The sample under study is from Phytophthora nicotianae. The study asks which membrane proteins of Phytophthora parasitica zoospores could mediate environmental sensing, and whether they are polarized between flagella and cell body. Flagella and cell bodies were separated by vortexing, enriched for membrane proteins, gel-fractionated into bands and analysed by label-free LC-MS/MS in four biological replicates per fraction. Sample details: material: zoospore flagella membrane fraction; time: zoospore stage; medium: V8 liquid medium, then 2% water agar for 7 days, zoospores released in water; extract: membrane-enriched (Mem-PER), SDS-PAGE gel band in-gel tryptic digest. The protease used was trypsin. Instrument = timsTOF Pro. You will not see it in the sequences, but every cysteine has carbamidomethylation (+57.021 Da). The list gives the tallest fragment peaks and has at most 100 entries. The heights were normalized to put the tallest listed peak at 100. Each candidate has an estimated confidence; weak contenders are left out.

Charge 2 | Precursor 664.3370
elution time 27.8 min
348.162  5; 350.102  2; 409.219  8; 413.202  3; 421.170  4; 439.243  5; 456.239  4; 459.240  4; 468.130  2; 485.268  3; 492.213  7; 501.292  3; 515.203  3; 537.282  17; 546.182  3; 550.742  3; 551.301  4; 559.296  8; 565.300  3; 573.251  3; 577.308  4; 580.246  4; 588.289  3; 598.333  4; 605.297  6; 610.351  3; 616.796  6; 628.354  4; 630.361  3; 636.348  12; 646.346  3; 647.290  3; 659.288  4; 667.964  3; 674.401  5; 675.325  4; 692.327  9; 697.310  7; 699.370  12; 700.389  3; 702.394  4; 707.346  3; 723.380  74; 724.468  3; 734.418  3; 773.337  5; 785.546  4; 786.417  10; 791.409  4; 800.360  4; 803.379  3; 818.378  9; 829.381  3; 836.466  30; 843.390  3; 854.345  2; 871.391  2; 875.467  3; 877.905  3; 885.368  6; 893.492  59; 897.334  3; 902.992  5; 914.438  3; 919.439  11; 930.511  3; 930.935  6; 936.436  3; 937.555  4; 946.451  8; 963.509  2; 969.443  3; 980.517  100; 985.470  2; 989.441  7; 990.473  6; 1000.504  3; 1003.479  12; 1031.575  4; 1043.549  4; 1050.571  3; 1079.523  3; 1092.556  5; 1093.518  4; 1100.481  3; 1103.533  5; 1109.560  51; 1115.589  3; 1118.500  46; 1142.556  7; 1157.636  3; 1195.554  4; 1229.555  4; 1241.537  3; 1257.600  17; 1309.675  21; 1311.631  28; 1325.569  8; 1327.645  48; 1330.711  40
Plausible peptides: {"AFESGLSVQSFR": "almost certain, 99%"}
Modified residues: none
Calculated mass: 1326.6568 Da
Matched intensity: 44%
Bonds covered: 8 of 11
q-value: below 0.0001
Measured neutral mass: 1326.659 Da
Peak assignments:
348.162 b3
409.219 y3
421.170 internal FESG
492.213 b5
537.282 y4
605.297 b6
636.348 y5
692.327 b7
723.380 y6
791.409 b8
836.466 y7
875.467 y8-H2O
893.492 y8
919.439 b9
980.517 y9
989.441 b10-NH3
1109.560 y10